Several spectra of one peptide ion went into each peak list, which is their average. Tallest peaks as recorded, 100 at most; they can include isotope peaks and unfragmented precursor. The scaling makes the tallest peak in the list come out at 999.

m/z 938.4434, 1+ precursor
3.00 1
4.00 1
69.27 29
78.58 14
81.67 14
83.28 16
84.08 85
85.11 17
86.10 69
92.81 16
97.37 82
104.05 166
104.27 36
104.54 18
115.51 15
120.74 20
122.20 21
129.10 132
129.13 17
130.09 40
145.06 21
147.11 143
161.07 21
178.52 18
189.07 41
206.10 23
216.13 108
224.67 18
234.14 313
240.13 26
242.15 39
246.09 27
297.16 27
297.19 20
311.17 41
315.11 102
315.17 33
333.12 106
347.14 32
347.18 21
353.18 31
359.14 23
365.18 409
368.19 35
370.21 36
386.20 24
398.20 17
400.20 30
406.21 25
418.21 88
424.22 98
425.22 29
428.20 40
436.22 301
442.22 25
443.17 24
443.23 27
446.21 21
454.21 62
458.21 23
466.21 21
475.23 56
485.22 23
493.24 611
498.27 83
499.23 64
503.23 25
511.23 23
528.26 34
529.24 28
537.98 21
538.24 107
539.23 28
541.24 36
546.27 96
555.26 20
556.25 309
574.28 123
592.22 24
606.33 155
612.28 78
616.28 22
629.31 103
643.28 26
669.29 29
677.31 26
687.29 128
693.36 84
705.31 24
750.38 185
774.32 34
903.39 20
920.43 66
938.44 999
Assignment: GMGSLGAMSK 0.99
Mods: none
Chemical formula: C37H67N11O13S2
Calculated mass: 937.4361 Da
Intensity explained: 70%
Backbone bonds with an ion: 8 of 9
Peak labels: [(84.08, "K-NH3 immonium"), (86.10, "L/I immonium"), (104.05, "M immonium"), (129.10, "y1-H2O"), (145.06, "internal GS"), (147.11, "y1"), (161.07, "a2"), (189.07, "b2"), (216.13, "y2-H2O"), (234.14, "y2"), (242.15, "internal LGA"), (246.09, "b3"), (315.17, "internal GSLG"), (333.12, "b4"), (347.14, "internal GAMS"), (347.18, "y3-H2O"), (365.18, "y3"), (418.21, "y4-H2O"), (428.20, "b5-H2O"), (436.22, "y4"), (446.21, "b5"), (475.23, "y5-H2O"), (485.22, "b6-H2O"), (493.24, "y5"), (503.23, "b6"), (556.25, "b7-H2O"), (606.33, "y6"), (677.31, "a8"), (687.29, "b8-H2O"), (693.36, "y7"), (705.31, "b8"), (750.38, "y8"), (774.32, "b9-H2O"), (920.43, "precursor-H2O"), (938.44, "precursor")]

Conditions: The sample originates from Escherichia coli. The technique used to fragment the peptides was HCD.